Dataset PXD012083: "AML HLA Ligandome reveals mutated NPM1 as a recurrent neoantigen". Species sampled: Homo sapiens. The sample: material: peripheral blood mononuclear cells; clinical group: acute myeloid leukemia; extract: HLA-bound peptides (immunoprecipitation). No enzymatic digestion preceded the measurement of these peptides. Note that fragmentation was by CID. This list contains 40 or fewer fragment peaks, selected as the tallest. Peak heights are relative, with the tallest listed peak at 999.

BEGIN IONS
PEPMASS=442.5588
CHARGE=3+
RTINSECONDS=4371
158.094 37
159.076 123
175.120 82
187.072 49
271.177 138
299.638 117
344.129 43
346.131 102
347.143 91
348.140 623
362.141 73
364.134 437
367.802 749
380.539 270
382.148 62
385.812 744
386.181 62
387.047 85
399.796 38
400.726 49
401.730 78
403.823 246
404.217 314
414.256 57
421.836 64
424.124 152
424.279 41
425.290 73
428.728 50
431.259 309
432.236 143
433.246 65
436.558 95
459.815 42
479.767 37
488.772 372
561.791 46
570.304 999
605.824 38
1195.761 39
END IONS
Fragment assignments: y1 175.120; y7^2 431.259; y8^2 488.772; y9^2 570.304; y9^3 380.539; y10^2 605.824; y10^3 404.217; b2 187.072; y1-NH3 158.094; y8-H2O^2 479.767; y9-NH3^2 561.791; a2 159.076; precursor-H2O^3 436.558
Call: DAYDMRKALSR
Certainty: 0.99
Monoisotopic mass: 1324.6558 Da; Explained intensity: 38%; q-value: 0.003; Protein match: N-alpha-acetyltransferase 20 (NAA20, P61599)